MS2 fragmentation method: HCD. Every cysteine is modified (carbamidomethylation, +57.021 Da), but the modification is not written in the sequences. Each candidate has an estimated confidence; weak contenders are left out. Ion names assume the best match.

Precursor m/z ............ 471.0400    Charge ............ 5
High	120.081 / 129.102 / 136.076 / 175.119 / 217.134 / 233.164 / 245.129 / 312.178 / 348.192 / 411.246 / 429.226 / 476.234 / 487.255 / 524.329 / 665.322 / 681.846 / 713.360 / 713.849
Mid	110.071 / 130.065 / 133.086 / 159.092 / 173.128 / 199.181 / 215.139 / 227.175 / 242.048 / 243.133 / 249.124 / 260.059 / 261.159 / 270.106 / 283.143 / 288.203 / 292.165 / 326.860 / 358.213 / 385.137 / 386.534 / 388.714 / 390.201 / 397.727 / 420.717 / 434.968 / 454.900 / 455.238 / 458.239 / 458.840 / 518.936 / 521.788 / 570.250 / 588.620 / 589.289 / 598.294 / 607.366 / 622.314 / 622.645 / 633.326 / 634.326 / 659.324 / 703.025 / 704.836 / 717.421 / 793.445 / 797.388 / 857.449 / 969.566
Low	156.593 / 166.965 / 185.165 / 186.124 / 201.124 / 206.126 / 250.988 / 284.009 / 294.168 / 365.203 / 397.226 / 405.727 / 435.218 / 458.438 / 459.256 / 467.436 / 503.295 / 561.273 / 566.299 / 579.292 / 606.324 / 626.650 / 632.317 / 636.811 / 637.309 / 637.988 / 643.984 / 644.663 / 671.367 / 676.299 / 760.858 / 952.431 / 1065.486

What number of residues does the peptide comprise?
19 residues long.

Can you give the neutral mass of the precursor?
Computed: 2350.164 Da. Method: (m/z − 1.00728) × 5.

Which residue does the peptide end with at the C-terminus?
Arginine, R.

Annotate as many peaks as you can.
| m/z | ion |
|---|---|
| 175.119 | y1 +R |
| 312.178 | y2 +H |
| 156.593 | y2²⁺ |
| 411.246 | y3 +V |
| 206.126 | y3²⁺ |
| 524.329 | y4 +L |
| 671.367 | y5 +M(ox) |
| 857.449 | y6 +W |
| 429.226 | y6²⁺ |
| 521.788 | y8²⁺ +GK |
| 348.192 | y8³⁺ |
| 386.534 | y9³⁺ +D |
| 636.811 | y10²⁺ +D |
| 665.322 | y11²⁺ +G |
| 713.849 | y12²⁺ +P |
| 476.234 | y12³⁺ |
| 518.936 | y13³⁺ +K |
| 622.314 | y15³⁺ +FY |
| 703.025 | y17³⁺ +LE |
| 245.129 | b2 +PF |
| 358.213 | b3 +L |
| 487.255 | b4 +E |
| 634.326 | b5 +F |
| 797.388 | b6 +Y |
| 294.168 | y2-H2O |
| 607.366 | y5-CH4SO |
| 793.445 | y6-CH4SO |
| 397.226 | y6-CH4SO²⁺ |
| 420.717 | y6-NH3²⁺ |
| 633.326 | y11-CH4SO²⁺ |
| 681.846 | y12-CH4SO²⁺ |
| 217.134 | a2 |
| 458.239 | precursor-CH4SO⁵⁺ |
| 467.436 | precursor-H2O⁵⁺ |
| 186.124 | int. GK |
| 215.139 | int. LE-CO |
| 233.164 | int. FL-CO |
| 243.133 | int. LE |
| 261.159 | int. FL |
| 292.165 | int. YK |
| 385.137 | int. PGDD |
| 390.201 | int. FLE |
| 570.250 | int. PGDDGK |
| 110.071 | imm. H |
| 120.081 | imm. F |
| 136.076 | imm. Y |
| 159.092 | imm. W |
| 458.438 | precursor-CH4SO⁵⁺ iso1 |
| 622.645 | y15³⁺ iso1 |
| 637.309 | y10²⁺ iso1 |

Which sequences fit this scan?
1. PFLEFYKPGDDGKWM(ox)LVHR, probability 0.99

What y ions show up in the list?
y1, y2, y3, y4, y5, y6, y8, y9, y10, y11, y12, y13, y15 and y17.

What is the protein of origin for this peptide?
Copine-2 (CPNE2, Q96FN4), residues 177 to 195.

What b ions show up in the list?
b2, b3, b4, b5 and b6.